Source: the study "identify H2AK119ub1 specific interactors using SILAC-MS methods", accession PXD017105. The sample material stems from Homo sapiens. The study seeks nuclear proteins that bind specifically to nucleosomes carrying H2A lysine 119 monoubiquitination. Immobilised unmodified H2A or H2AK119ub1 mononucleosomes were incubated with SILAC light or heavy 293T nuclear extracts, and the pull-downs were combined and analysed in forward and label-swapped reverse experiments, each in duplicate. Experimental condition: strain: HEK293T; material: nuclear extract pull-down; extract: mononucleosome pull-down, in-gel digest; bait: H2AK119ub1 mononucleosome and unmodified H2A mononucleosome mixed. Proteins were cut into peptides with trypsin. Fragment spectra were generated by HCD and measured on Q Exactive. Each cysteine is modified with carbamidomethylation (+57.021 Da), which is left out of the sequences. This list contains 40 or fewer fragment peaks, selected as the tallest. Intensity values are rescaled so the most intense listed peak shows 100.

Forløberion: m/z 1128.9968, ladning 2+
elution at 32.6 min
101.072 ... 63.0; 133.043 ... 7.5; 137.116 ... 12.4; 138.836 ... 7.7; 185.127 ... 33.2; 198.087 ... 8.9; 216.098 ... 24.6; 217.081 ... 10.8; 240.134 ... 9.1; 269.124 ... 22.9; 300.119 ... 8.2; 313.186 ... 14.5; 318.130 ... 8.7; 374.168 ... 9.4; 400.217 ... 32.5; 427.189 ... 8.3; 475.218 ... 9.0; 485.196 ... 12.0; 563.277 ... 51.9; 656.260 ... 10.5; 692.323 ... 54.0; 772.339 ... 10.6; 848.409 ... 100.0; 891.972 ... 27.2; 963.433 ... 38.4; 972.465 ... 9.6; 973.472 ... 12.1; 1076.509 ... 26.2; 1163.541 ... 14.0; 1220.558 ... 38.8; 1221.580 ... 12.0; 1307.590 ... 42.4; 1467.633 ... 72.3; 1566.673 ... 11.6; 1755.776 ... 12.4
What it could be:
* ASQSETSVCSGSLDGVEYSQR(+10.01) (prob. 99%)
PTMs: a heavy SILAC label on R21
Calculated monoisotopic mass: 2255.9840 Da
Intensity explained: 85%
Bonds covered: 14 of 20
Species: Homo sapiens
Observed mass: 2255.979 Da
Ion assignments: 101.07 is Q immonium, 133.04 is C(cam) immonium, 185.13 is y1, 198.09 is int. SQ-18, 216.10 is int. SQ, 217.08 is int. SE, 269.12 is b3-18, 300.12 is int. SET-18, 313.19 is y2, 318.13 is int. SET, 374.17 is b4, 400.22 is y3, 485.20 is b5-18, 563.28 is y4, 692.32 is y5, 772.34 is b8-18, 848.41 is y7, 963.43 is y8, 1076.51 is y9, 1163.54 is y10, 1220.56 is y11, 1307.59 is y12, 1467.63 is y13, 1566.67 is y14